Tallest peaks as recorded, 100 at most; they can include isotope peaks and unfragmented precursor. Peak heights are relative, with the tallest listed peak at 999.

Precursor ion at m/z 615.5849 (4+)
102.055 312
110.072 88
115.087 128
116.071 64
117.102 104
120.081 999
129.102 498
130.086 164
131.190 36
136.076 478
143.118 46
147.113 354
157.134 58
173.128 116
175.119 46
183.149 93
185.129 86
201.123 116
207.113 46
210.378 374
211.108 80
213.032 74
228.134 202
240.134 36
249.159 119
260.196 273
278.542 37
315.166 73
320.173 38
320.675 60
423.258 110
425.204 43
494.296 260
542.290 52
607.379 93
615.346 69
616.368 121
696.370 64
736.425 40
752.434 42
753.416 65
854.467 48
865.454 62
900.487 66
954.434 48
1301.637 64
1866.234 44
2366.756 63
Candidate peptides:
  VQKGEPLFPRLEAEEEIAYIK [0.50]
  VQKGEPLFPRIEAEEEIAYIK [0.45]
I/L variants: identical fragment masses.
Observed mass: 2458.310 Da
Peak assignments, assuming the first: imm(E) at 102.055 | imm(F) at 120.081 | y_1-H2O at 129.102 | y_1-NH3 at 130.086 | imm(Y) at 136.076 | y_1 at 147.113 | int IA-CO at 157.134 | int IA at 185.129 | b_2-NH3 at 211.108 | b_2 at 228.134 | y_2 at 260.196 | int KGE at 315.166 | b_6^2+ at 320.173 | y_3 at 423.258 | y_4 at 494.296 | b_5 at 542.290 | y_5 at 607.379 | int PRLEAE at 696.370 | y_6 at 736.425 | b_7 at 752.434 | y_14^2+ at 854.467 | y_7 at 865.454

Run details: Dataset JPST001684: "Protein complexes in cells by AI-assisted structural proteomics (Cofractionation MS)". Source organism: Bacillus subtilis subsp. subtilis str. 168. Conditions of this sample: strain: 168. enzyme=trypsin. Measured on Q Exactive.